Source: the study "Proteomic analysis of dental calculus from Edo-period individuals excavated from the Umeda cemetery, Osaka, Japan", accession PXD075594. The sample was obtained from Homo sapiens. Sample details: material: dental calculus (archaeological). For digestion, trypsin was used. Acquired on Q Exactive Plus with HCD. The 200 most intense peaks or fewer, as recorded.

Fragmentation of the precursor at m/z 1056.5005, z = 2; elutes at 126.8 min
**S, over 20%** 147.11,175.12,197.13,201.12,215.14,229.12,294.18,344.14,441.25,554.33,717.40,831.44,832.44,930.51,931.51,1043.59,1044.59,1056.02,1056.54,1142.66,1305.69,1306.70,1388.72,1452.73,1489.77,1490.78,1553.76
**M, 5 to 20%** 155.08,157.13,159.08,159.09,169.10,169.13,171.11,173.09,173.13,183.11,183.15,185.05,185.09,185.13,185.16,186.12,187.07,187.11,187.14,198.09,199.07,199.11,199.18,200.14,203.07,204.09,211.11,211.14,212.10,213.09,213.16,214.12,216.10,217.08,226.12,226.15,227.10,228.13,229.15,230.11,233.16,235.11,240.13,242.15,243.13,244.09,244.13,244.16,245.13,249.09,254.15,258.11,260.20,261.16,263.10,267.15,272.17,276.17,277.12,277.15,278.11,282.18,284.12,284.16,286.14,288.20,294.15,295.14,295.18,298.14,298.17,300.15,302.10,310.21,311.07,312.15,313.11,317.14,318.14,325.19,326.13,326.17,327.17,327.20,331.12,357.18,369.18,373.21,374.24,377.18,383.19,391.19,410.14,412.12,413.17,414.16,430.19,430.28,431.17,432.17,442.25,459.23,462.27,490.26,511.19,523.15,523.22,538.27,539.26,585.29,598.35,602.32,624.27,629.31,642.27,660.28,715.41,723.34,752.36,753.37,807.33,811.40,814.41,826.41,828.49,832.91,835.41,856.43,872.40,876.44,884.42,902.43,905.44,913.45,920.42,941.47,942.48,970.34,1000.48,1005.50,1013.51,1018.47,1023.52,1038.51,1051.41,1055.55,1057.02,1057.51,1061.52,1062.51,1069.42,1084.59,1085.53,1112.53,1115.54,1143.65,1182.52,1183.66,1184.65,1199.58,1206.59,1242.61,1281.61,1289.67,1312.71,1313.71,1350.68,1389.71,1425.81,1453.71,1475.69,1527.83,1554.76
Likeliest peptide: DLDSQTM(ox)M(diox)VLVNYIFFK, high
Mods: oxidation on M7 and dioxidation on M8
Elemental formula: C95H146N20O30S2
Theoretical neutral mass: 2110.9955 Da
Matched intensity: 53%
Bonds covered: 15 of 16
Observed mass: 2110.986 Da
Order taken from the database: D1-L2
Peak identities:
* 147.11 = y1+
* 185.05 = int DS-H2O
* 185.16 = int VL-CO
* 186.12 = int VN-CO
* 198.09 = int SQ-H2O
* 201.12 = a2+
* 203.07 = int DS
* 211.11 = b2-H2O+
* 212.10 = int QT-H2O
* 213.16 = int VL
* 214.12 = int VN
* 216.10 = int SQ
* 229.12 = b2+
* 230.11 = int QT
* 233.16 = int IF-CO
* 249.09 = int TM(ox)
* 261.16 = int IF
* 263.10 = int M(diox)V
* 267.15 = int FF-CO
* 276.17 = y2-H2O+
* 277.15 = y2-NH3+
* 278.11 = int NY
* 294.18 = y2+
* 295.14 = int FF
* 295.18 = y2+ iso1
* 311.07 = int M(ox)M(diox)
* 313.11 = int DSQ-H2O
* 317.14 = int SQT
* 326.13 = b3-H2O+
* 327.20 = int LVN
* 331.12 = int DSQ
* 344.14 = b3+
* 377.18 = int VNY
* 391.19 = int NYI
* 410.14 = int M(ox)M(diox)V
* 412.12 = int TM(ox)M(diox)
* 413.17 = b4-H2O+
* 431.17 = b4+
* 432.17 = int DSQT
* 441.25 = y3+
* 442.25 = y3+ iso1
* 490.26 = int LVNY
* 511.19 = int TM(ox)M(diox)V
* 523.22 = int M(ox)M(diox)VL
* 538.27 = int NYIF
* 554.33 = y4+
* 642.27 = b6-H2O+
* 660.28 = b6+
* 717.40 = y5+
* 814.41 = y6-NH3+
* 831.44 = y6+
* 832.44 = y6+ iso1
* 832.91 = y13-NH3++
* 930.51 = y7+
* 931.51 = y7+ iso1
* 970.34 = b8+
* 1043.59 = y8+
* 1044.59 = y8+ iso1
* 1051.41 = b9-H2O+
* 1069.42 = b9+
* 1142.66 = y9+
* 1305.69 = y10+
* 1306.70 = y10+ iso1
* 1388.72 = y11-CH4SO+
* 1452.73 = y11+
* 1489.77 = y12-CH4SO+
* 1490.78 = y12-CH4SO+ iso1
* 1553.76 = y12+
* 1554.76 = y12+ iso1